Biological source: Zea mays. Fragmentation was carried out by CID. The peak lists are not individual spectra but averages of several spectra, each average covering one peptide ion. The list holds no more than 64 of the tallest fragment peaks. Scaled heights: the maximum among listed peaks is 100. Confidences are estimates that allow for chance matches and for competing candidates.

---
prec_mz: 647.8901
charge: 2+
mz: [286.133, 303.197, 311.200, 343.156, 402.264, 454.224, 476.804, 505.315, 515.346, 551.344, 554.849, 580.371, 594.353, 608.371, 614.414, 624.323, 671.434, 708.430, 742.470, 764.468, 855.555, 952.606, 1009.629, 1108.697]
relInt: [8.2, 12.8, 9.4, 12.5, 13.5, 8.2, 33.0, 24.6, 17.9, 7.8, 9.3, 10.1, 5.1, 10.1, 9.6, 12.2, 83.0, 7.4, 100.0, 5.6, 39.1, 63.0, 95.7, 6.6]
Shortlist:
* DAVGPLAGVLVGVK - 0.99
Monoisotopic mass: 1293.7656 Da | Organism: Zea mays
Peak identities:
* 742.470 = y8
* 1009.629 = y11
* 671.434 = y7
* 952.606 = y10
* 855.555 = y9
* 476.804 = y10^2
* 505.315 = y11^2
* 515.346 = y5
* 402.264 = y4
* 303.197 = y3
* 343.156 = b4
* 624.323 = b7
* 614.414 = y6
* 554.849 = y12^2
* 286.133 = b3
* 551.344 = int. PLAGVL
* 1108.697 = y12